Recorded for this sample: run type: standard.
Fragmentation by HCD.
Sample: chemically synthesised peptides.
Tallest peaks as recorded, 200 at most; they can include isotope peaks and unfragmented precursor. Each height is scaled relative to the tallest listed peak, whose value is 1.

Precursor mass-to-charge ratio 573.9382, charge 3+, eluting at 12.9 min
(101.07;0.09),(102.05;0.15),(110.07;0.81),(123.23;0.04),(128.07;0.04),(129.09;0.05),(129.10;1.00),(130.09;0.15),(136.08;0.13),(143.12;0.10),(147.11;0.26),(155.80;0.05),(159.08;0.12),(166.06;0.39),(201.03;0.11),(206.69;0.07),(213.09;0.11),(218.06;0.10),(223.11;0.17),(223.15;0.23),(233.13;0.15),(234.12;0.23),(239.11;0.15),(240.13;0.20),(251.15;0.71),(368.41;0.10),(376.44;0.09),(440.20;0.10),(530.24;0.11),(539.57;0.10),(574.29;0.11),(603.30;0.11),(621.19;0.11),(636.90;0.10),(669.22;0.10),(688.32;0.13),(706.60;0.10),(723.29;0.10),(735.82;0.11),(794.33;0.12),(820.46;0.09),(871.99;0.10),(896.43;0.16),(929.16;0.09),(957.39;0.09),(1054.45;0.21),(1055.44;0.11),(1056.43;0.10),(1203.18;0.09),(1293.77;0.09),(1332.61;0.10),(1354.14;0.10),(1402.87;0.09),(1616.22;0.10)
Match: IHTGEKPYAC(+57.02)GQC(+57.02)AK
Estimated confidence: fairly high
Molecular formula: C72H114N22O23S2
Observed mass: 1718.793 Da
Residues the ladder does not order: I1-H2, T3-K6, C10-A14
Peak annotations:
immonium Q	101.07
immonium E	102.05
immonium H	110.07
y1-H2O	129.10
y1-NH3	130.09
immonium Y	136.08
y1	147.11
a2	223.15
b2	251.15
y6	723.29
y7	794.33
y8	957.39
y9	1054.45
y9 M+1	1055.44